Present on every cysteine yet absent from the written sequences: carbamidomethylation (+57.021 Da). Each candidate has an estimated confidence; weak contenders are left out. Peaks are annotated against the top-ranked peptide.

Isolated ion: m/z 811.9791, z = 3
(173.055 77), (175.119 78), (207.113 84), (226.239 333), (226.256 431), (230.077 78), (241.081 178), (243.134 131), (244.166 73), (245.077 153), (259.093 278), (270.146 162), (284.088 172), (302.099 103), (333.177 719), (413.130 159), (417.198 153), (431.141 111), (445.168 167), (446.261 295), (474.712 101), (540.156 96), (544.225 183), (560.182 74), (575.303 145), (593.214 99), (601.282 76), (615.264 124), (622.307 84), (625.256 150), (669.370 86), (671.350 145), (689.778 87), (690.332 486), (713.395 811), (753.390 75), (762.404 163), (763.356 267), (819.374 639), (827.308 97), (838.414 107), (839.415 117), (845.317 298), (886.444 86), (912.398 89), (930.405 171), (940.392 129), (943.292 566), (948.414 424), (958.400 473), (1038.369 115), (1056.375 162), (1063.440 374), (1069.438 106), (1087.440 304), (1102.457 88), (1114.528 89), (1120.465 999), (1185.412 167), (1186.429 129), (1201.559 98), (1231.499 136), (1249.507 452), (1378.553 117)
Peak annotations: y10 1120.465, y3 333.177, y7 819.374, b8 943.292, y6 690.332, b9-H3PO4 958.400, y11 1249.507, y8 948.414, y9 1063.440, b10-H3PO4 1087.440, b8-H3PO4 845.317, y4 446.261, internal EE 259.093, internal EE-H2O 241.081, internal EGD-H2O 284.088, y8-H2O 930.405, b10 1185.412, b3-H2O 270.146, b9 1056.375, b4 417.198, internal ED 245.077, y11++ 625.256, y5 575.303, y11-H2O 1231.499, internal IE 243.134, b6-H3PO4 615.264, y12 1378.553, b9-H2O 1038.369, internal EEGD 431.141, internal EGD 302.099, y8++ 474.712, y10-H2O 1102.457, y12++ 689.778, internal GD 173.055
Sequence: SSIES(ph)EDDLEEGDEEDEIGEK
Confidence: 0.75
Could also be: S(ph)SIESEDDLEEGDEEDEIGEK, probability 0.15; SS(ph)IESEDDLEEGDEEDEIGEK, probability 0.10
These differ only in where the modification sits.
Observed mass: 2432.915 Da

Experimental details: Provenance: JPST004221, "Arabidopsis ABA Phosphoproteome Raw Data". In terms of species, the sample is from Arabidopsis thaliana. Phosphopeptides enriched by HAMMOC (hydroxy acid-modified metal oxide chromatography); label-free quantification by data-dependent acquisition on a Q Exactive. Conditions of this sample: strain: Col-0; genotype: wild type; material: root; treatment: abscisic acid (ABA); dose: 50 µM; time: 0 min; extract: phosphopeptide enrichment (HAMMOC). Proteolytic enzyme: trypsin. Instrument used: Q Exactive. Fragmentation used: HCD.